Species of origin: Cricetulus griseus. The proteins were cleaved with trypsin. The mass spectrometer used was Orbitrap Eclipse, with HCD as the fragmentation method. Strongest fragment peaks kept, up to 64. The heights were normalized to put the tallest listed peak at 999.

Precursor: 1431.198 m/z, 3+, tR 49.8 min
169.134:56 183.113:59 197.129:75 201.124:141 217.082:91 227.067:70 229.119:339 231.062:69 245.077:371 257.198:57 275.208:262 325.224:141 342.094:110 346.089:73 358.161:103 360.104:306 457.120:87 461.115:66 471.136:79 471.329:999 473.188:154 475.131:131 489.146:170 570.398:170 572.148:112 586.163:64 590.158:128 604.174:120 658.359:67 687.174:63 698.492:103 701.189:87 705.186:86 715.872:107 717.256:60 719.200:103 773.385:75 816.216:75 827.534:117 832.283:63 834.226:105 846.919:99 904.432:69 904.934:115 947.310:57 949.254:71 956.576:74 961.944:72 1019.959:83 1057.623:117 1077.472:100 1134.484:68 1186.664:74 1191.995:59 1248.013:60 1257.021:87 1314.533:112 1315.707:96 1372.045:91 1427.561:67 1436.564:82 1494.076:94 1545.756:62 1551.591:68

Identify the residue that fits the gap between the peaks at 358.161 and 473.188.
The distance between the peaks is 115.027, which fits the residue mass of aspartate (D), 115.027.

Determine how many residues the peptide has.
Length: 36 residues.

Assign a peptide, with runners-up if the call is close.
IDEDEDDDDEDDEDDEDDDDDDFDDEETEEKVPVKK [firm, 99%]

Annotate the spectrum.
int VP-CO = 169.134, int VP = 197.129, a2 = 201.124, int DE-CO = 217.082, int DE-H2O = 227.067, b2 = 229.119, int DD = 231.062, int DE = 245.077, y2-H2O = 257.198, y2 = 275.208, int KVP = 325.224, int DED-H2O = 342.094, int DDD = 346.089, b3 = 358.161, int DED = 360.104, int DDDD = 461.115, y4 = 471.329, b4 = 473.188, int DEDD = 475.131, int DEDE = 489.146, y5 = 570.398, y11(2+) = 658.359, y6 = 698.492, y12(2+) = 715.872, b6 = 717.256, y13(2+) = 773.385, y7 = 827.534, b7 = 832.283, y14(2+) = 846.919, y15(2+) = 904.432, y15(2+) isotope = 904.934, b8 = 947.310, y8 = 956.576, y16(2+) = 961.944, y9 = 1057.623, y19(2+) = 1134.484, y10 = 1186.664, y20(2+) = 1191.995, y21-NH3(2+) = 1248.013, y11 = 1315.707, y24-NH3(2+) = 1427.561, y13 = 1545.756

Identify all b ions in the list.
b2, b3, b4, b6, b7 and b8.

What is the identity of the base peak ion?
The ion y4 gives the peak at m/z 471.329; it corresponds to the last 4 residues (PVKK), charge 1+.

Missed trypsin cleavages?
2, C-terminal to K31 and K35.